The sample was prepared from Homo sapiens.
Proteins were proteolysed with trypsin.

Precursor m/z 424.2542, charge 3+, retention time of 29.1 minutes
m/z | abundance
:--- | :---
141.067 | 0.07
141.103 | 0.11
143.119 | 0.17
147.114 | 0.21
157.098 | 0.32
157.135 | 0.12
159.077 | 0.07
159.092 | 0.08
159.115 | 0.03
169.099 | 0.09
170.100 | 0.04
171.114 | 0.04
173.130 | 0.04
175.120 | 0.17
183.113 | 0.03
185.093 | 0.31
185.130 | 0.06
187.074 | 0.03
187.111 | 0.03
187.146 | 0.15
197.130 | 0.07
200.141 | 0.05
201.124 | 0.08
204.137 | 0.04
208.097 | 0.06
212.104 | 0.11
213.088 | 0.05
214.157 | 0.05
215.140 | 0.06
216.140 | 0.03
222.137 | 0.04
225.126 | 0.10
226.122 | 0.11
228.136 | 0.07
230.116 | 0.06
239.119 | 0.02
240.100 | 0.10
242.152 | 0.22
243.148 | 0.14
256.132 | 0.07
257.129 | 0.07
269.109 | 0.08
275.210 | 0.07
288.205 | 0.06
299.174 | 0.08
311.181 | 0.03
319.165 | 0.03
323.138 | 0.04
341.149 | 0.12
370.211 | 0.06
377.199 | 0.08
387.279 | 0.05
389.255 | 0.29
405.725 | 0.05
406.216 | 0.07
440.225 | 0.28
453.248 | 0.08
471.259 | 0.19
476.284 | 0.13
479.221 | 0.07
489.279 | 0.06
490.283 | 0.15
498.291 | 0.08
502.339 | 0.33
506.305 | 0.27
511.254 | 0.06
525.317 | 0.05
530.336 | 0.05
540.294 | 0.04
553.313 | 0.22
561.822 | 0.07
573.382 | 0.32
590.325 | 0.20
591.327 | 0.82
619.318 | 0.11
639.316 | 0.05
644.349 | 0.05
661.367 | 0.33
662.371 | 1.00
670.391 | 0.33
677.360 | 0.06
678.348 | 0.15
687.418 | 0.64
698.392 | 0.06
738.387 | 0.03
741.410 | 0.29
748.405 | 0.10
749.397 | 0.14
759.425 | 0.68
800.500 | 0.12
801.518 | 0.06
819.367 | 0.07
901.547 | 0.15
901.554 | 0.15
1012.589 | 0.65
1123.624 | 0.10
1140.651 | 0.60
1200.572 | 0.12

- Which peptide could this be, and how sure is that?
  LQQTLNALNKK
Conf.: 99%

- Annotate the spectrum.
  {"147.114": "y1", "214.157": "a2", "225.126": "b2-NH3", "242.152": "b2", "275.210": "y2", "299.174": "LNA internal", "370.211": "b3", "389.255": "y3", "453.248": "b4-H2O", "471.259": "b4", "502.339": "y4", "506.305": "y9-H2O^2+", "573.382": "y5", "670.391": "y6-NH3", "687.418": "y6", "698.392": "b6", "800.500": "y7", "901.547": "y8", "1012.589": "y9-NH3", "1140.651": "y10-NH3"}

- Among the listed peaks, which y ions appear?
  y1, y2, y3, y4, y5, y6, y7 and y8.